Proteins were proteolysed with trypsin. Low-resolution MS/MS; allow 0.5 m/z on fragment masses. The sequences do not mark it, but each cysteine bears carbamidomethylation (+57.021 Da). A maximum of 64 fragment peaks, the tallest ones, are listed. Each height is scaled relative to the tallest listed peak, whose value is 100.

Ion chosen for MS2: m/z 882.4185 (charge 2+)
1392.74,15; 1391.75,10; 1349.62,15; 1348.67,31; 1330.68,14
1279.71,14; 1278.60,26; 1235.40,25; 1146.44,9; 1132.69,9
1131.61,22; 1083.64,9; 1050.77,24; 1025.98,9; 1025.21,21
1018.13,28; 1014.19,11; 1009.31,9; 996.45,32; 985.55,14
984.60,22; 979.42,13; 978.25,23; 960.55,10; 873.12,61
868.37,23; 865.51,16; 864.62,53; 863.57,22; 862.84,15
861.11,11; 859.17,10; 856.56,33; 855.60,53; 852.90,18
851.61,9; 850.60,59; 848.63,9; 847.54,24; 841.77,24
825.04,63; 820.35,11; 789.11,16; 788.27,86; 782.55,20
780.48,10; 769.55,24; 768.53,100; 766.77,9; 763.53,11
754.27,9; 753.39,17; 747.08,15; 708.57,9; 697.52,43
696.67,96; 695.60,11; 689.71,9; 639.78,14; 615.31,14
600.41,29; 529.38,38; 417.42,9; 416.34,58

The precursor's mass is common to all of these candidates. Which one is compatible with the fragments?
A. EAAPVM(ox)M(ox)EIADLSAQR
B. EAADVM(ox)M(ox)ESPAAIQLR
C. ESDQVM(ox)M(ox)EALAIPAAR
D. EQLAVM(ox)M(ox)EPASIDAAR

Answer: B

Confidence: almost certain, 99%
Annotated peaks: 416.34 y3, 529.38 y4, 600.41 y5, 768.53 y7, 855.60 y8, 984.60 y9, 1131.61 y10, 1278.60 y11, 747.08 y13++, 782.55 y14++, 996.45 b9, 1235.40 b12, 1348.67 b13, 615.31 b6-H2O, 1146.44 b11-H2O, 1330.68 b13-H2O, 873.12 prec-H2O++, 417.42 y3 isotope, 769.55 y7 isotope, 856.56 y8 isotope, 985.55 y9 isotope, 1132.69 y10 isotope, 1279.71 y11 isotope, 1349.62 b13 isotope